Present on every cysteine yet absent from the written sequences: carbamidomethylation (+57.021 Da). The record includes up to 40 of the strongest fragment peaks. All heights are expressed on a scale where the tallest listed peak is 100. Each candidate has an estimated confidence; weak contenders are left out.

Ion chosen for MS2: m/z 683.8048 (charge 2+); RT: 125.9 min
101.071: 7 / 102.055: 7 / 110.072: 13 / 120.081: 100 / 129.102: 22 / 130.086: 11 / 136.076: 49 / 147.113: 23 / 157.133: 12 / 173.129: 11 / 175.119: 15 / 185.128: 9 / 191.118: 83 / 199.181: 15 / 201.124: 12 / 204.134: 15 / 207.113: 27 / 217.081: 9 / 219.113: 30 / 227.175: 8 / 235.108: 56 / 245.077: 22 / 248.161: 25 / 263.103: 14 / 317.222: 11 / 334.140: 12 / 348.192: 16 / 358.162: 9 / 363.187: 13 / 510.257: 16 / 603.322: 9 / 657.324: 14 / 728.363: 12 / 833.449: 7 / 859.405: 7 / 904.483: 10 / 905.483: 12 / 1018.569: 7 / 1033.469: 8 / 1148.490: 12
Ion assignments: F immonium at 120.081, y1-H2O at 129.102, y1-NH3 at 130.086, y1 at 147.113, a2 at 191.118, int. DT at 217.081, b2 at 219.113, int. FD-CO at 235.108, y2 at 248.161, int. FD at 263.103, b3 at 334.140, y3 at 363.187, y4 at 510.257, y5 at 657.324, y6 at 728.363, y7 at 859.405, y9 at 1033.469, y10 at 1148.490
Sequence: AFDSSMAFFDTK
ID confidence: very high, 99%
Modified residues: none | Molecular formula: C62H87N13O20S | Bonds covered: 9 of 11 | Source protein: Endonuclease/exonuclease/phosphatase family protein (C01B10.3, Q17543) | Location: 76-87 | Organism: Caenorhabditis elegans | Measured neutral mass: 1365.595 Da

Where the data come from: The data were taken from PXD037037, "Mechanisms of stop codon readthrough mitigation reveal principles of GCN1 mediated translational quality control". Organisms in this study: Caenorhabditis elegans and Homo sapiens. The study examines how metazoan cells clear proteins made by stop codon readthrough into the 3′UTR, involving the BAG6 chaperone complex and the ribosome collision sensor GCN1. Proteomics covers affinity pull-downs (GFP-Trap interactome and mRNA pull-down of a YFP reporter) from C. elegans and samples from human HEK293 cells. Worm lysates were used for GFP-Trap or UV-crosslinked biotinylated-probe mRNA pull-down. Bound proteins were digested on-bead with the iST kit (trypsin) and measured label-free on a Q Exactive HF. Proteolysis was carried out with trypsin. Note that the data were acquired on Q Exactive HF with HCD fragmentation.